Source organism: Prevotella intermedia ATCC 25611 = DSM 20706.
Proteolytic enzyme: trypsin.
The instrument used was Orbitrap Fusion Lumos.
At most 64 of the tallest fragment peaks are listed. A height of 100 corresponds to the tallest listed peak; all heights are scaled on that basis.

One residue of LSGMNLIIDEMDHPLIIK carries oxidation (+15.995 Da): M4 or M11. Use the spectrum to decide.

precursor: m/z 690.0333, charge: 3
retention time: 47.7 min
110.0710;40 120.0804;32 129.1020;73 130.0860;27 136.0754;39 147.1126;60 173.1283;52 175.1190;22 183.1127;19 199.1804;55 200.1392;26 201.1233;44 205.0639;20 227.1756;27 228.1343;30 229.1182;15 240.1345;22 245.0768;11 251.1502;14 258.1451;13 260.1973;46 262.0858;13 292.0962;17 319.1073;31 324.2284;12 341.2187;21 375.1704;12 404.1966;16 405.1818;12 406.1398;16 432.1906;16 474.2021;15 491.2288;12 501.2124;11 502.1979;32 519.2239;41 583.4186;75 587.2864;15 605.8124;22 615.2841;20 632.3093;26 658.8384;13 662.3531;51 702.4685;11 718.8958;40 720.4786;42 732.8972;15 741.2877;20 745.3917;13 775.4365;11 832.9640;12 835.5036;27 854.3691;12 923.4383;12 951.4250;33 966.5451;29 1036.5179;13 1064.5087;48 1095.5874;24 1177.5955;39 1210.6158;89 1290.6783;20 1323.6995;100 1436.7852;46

Putting the modification on M4 matches y11²⁺ at 662.3531, y10 at 1210.6158 and y11 at 1323.6995; putting it on M11 does not. The peptide is LSGM(+15.99)NLIIDEMDHPLIIK, with the modification on M4.

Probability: 0.99
Fragment ions: y1 at 147.1126; y2 at 260.1973; y5 at 583.4186; y6 at 720.4786; y7 at 835.5036; y8 at 966.5451; y9 at 1095.5874; y10 at 1210.6158; y10²⁺ at 605.8124; y11 at 1323.6995; y11²⁺ at 662.3531; y12 at 1436.7852; y12²⁺ at 718.8958; y13²⁺ at 775.4365; b2 at 201.1233; b3 at 258.1451; b4 at 405.1818; b5 at 519.2239; b6 at 632.3093; b7 at 745.3917; y1-H2O at 129.1020; y1-NH3 at 130.0860; b2-H2O at 183.1127; b3-H2O at 240.1345; b5-H2O at 501.2124; b5-NH3 at 502.1979; b6-NH3 at 615.2841; a2 at 173.1283; a5 at 491.2288; int. LI-CO at 199.1804; int. NL-CO at 200.1392; int. GM(+15.99) at 205.0639; int. LI at 227.1756; int. NL at 228.1343; int. ID at 229.1182; int. DE at 245.0768; int. M(+15.99)N at 262.0858; int. SGM(+15.99) at 292.0962; int. GM(+15.99)N at 319.1073; int. PLI at 324.2284; int. NLI at 341.2187; int. M(+15.99)NL at 375.1704; int. SGM(+15.99)N at 406.1398; int. GM(+15.99)NL at 432.1906; Imm-H at 110.0710